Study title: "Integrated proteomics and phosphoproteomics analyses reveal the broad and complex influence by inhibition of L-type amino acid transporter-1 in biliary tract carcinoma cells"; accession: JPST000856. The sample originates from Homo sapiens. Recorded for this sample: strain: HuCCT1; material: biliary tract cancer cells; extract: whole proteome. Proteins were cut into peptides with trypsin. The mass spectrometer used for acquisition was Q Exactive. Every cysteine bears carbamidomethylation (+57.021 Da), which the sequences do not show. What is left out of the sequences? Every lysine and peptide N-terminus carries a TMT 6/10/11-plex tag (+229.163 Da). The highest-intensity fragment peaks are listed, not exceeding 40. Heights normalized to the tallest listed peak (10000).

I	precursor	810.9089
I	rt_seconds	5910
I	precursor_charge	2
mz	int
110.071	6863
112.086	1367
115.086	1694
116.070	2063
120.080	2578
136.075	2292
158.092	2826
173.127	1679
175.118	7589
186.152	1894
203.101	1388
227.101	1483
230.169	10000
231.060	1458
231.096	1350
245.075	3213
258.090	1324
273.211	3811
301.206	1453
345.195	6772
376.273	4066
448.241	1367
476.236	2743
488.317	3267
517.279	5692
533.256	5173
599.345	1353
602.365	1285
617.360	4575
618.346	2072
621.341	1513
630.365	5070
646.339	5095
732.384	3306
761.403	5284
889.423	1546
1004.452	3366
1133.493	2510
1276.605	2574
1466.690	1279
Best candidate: DMGIQDDELSLR 99%
Elemental formula: C64[13C]4H114N17[15N]O25S; Monoisotopic mass: 1619.8028 Da; Error: +0.3 ppm; Share of listed intensity explained: 57%; Bond coverage: 8 of 11; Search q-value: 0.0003; Neutral mass: 1619.803 Da
Fragment ions:
immonium R-NH3 112.086
y1-NH3 158.092
y1 175.118
intact tag 230.169
internal DD 231.060
internal DE 245.075
b1 345.195
a2 448.241
b2 476.236
y4 488.317
b3 533.256
y5-H2O 599.345
y5 617.360
a4 618.346
b4 646.339
y6 732.384
b6 889.423
b7 1004.452
b8 1133.493
y11 1276.605